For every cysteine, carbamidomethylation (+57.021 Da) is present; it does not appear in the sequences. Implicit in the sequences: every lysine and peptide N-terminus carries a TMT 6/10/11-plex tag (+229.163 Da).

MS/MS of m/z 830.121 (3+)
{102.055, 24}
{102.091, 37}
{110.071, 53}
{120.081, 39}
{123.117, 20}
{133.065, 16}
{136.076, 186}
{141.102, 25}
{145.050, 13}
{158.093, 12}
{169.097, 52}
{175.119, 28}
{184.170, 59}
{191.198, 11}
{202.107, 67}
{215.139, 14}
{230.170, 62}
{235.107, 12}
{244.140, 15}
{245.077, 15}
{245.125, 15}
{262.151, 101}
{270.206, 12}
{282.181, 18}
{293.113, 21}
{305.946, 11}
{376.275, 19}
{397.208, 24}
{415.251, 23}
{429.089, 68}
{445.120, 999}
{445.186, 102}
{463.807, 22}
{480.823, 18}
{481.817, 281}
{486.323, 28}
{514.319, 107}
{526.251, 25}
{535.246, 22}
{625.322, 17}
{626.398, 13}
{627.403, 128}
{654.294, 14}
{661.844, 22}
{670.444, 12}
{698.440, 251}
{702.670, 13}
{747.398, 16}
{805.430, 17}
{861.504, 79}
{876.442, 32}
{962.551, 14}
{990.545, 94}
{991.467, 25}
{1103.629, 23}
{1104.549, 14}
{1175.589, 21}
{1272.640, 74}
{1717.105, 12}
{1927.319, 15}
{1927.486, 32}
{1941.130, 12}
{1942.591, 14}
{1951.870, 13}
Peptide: AGGVLAYELLPALDEVLASDSR
Reliability: 99%
Runners-up: none
Modified residues: only the fixed ones; Elemental formula: C108[13C]4H183N26[15N]O36; Intensity explained: 41%; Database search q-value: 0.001; Organism: Homo sapiens; Measured neutral mass: 2487.341 Da; Residues the ladder does not order: A1-G3, V16-L17, A18-D20
Fragment ions: 102.06 = Imm-E; 136.08 = Imm-Y; 158.09 = y1-NH3; 175.12 = y1; 230.17 = tag ion; 244.14 = y2-H2O; 245.13 = y2-NH3; 262.15 = y2; 282.18 = int LPA; 397.21 = int PALD; 415.25 = b3; 486.32 = a4; 514.32 = b4; 526.25 = int PALDE; 535.25 = y5; 625.32 = int PALDEV; 627.40 = b5; 670.44 = a6; 698.44 = b6; 747.40 = y7; 805.43 = y15-H2O²⁺; 861.50 = b7; 876.44 = y8; 962.55 = a8; 990.55 = b8; 991.47 = y9; 1103.63 = b9; 1104.55 = y10; 1175.59 = y11; 1272.64 = y12

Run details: Organism(s): Homo sapiens. Experimental condition: material: seminal plasma. The enzyme used for digestion was trypsin. Setup: LTQ Orbitrap Velos, HCD.